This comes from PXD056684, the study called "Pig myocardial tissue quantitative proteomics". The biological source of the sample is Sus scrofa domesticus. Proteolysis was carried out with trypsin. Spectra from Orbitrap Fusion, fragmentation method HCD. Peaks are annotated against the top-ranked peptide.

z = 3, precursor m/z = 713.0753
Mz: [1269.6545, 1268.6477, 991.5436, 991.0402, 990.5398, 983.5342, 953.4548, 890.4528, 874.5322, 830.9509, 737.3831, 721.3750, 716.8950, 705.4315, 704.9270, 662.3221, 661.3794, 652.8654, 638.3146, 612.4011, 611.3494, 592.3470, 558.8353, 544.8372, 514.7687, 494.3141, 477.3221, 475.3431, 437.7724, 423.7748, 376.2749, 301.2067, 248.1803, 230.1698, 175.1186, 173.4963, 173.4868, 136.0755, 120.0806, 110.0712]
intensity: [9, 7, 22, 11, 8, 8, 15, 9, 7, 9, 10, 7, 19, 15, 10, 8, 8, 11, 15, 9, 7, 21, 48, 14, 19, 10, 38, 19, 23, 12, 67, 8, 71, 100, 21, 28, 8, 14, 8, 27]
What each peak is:
cleaved tag 230.17
y1 376.27
b4^2 437.77
y2 477.32
b5^2 494.31
b6^2 558.84
y3 592.35
b8^2 652.87
y4 705.43
b9^2 716.90
b11^2 830.95
b4 874.53
Putative peptide: (tmt)-SK(tmt)AELEMGQLDTK(tmt)
Chance of being right: 99%
Modifications: a TMT 6/10/11-plex tag on the N-terminus, a TMT 6/10/11-plex tag on K2 and a TMT 6/10/11-plex tag on K13; Formula: C84[13C]12H164N19[15N]3O29S; Monoisotopic mass: 2136.2069 Da; Precursor error: -1.3 ppm; Explained intensity: 47%; Bond coverage: 8 of 12; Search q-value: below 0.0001
Looks chimeric with: (tmt)-C(cam)TFVTDTPM(ox)LNHVK(tmt) (3+, m/z 713.05): y2 475.34, y3 612.40, b3 638.31, b4 737.38, b6 953.45